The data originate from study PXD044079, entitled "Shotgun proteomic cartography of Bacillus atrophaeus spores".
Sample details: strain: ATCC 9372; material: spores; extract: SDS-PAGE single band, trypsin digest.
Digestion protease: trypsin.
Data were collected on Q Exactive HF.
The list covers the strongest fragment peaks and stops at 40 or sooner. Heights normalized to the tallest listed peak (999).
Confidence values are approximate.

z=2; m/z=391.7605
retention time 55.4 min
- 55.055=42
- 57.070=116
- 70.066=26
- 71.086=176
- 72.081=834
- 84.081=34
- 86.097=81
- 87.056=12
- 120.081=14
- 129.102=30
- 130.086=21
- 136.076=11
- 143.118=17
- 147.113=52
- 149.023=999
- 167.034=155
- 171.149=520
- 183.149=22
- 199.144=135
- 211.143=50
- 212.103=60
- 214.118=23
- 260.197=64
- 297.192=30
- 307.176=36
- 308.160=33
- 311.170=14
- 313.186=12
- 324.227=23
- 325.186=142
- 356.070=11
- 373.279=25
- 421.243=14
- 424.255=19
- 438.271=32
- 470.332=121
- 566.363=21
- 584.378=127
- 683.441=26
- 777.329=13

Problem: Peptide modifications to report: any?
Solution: None to report.

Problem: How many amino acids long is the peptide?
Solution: 7 residues long.

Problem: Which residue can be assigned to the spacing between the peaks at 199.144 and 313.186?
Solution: Subtraction gives 114.042, which matches the residue mass of asparagine (N) (114.043).

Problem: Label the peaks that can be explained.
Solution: y(1) +K 147.11, y(2) +I 260.20, y(3) +L 373.28, y(4) +P 470.33, y(5) +N 584.38, y(6) +V 683.44, b(2) +VV 199.14, b(3) +N 313.19, y(1)-H2O 129.10, y(1)-NH3 130.09, a(2) 171.15, PL-CO internal 183.15, PL internal 211.14, NP internal 212.10, VN internal 214.12, VNP internal 311.17, PLI internal 324.23, NPL internal 325.19, VNPL internal 424.26, NPLI internal 438.27, P immonium 70.07, V immonium 72.08, K-NH3 immonium 84.08, L/I immonium 86.10, N immonium 87.06

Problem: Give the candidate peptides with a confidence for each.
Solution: VVNPLIK
Confidence: near certain

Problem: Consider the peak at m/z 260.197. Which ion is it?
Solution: m/z 260.197, ion y(2), the last 2 residues (IK), charge 1+.

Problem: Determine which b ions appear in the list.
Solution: b2 and b3.

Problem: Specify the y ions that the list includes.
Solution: y1, y2, y3, y4, y5 and y6.

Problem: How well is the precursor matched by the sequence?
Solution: The theoretical value, m/z 391.7604, yields a relative error of +0.3 ppm.